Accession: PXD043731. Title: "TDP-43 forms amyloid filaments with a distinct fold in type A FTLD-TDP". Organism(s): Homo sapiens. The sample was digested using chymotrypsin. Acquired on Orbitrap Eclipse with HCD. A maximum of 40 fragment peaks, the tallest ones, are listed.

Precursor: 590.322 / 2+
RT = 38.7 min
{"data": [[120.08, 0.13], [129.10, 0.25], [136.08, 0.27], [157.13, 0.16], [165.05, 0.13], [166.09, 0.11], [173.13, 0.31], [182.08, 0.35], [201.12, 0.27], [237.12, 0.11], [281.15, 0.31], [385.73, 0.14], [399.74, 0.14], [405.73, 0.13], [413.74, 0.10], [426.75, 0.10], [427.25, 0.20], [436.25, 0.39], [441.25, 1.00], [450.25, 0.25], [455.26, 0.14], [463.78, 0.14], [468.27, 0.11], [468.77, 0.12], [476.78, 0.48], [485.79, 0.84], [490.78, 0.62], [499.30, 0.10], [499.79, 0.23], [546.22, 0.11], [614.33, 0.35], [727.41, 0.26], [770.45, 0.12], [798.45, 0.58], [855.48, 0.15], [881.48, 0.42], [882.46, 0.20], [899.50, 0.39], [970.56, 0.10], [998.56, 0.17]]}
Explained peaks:
136.08: imm Y
173.13: TV-CO internal
182.08: y1+
201.12: TV internal
281.15: y2+
441.25: b8-H2O++
450.25: b8++
490.78: b9-H2O++
499.30: b4+
499.79: b9++
614.33: b5+
727.41: b6+
770.45: a7+
798.45: b7+
881.48: b8-H2O+
882.46: b8-NH3+
899.50: b8+
970.56: a9+
998.56: b9+
Rank 1: DRVKDLATVY - confident, 99%
Monoisotopic mass: 1178.6295 Da; Cleavages seen: 6 of 9; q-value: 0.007